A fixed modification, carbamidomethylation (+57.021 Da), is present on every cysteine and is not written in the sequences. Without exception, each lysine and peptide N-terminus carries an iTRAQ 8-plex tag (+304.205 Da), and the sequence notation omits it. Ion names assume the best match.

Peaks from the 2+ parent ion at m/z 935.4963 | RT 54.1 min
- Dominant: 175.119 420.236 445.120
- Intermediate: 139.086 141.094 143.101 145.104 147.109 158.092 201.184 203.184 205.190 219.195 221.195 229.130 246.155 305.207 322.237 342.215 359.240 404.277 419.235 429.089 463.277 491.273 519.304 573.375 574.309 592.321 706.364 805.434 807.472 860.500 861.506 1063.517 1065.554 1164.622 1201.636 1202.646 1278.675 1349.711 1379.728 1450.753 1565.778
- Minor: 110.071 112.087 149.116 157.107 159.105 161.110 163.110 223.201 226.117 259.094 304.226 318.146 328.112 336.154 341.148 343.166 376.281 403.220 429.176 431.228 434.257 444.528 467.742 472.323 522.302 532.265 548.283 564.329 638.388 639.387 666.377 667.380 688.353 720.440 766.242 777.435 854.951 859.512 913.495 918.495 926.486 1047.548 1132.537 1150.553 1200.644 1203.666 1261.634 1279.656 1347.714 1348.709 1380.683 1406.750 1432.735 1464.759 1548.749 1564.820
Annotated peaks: [(175.12, "y1 +R"), (246.16, "y2 +A"), (359.24, "y3 +L"), (472.32, "y4 +I"), (573.38, "y5 +T"), (720.44, "y6 +F"), (807.47, "y7 +S"), (1065.55, "y9 +EE"), (1164.62, "y10 +V"), (1278.68, "y11 +N"), (1379.73, "y12 +T"), (1450.75, "y13 +A"), (420.24, "b1 +D"), (491.27, "b2 +A"), (592.32, "b3 +T"), (706.36, "b4 +N"), (805.43, "b5 +V"), (1063.52, "b7 +EE"), (1150.55, "b8 +S"), (157.11, "y1-H2O"), (158.09, "y1-NH3"), (229.13, "y2-NH3"), (342.22, "y3-NH3"), (918.50, "y8-H2O"), (1047.55, "y9-H2O"), (1261.63, "y11-NH3"), (1432.74, "y13-H2O"), (574.31, "b3-H2O"), (688.35, "b4-H2O"), (1132.54, "b8-H2O"), (463.28, "a2"), (564.33, "a3"), (777.44, "a5"), (926.49, "precursor-H2O^2"), (259.09, "int(EE)"), (318.15, "int(SFT-H2O)"), (336.15, "int(SFT)"), (343.17, "int(NVE)"), (112.09, "R-NH3 immonium"), (305.21, "intact tag"), (1279.66, "y11 iso1")]
Assignment: DATNVEESFTILAR
Match probability: 99%
Close rivals: -
Mods: only the fixed ones; Chemical formula: C74[13C]7H132N21[15N]O28; Calculated monoisotopic mass: 1868.9787 Da; From protein: small monomeric GTPase (Rab39a, D3ZZP2); Location: 160-173; Precursor neutral mass: 1868.978 Da

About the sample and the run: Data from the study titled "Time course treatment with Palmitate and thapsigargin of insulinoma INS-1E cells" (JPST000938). The analysed material came from Rattus rattus. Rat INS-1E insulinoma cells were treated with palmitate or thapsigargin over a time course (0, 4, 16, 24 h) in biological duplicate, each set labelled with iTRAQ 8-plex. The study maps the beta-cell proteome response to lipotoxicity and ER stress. Conditions of this sample: material: INS-1E insulinoma cells; strain: INS-1E. Proteins were proteolysed with trypsin. Instrument: LTQ Orbitrap Velos (fragmentation by HCD).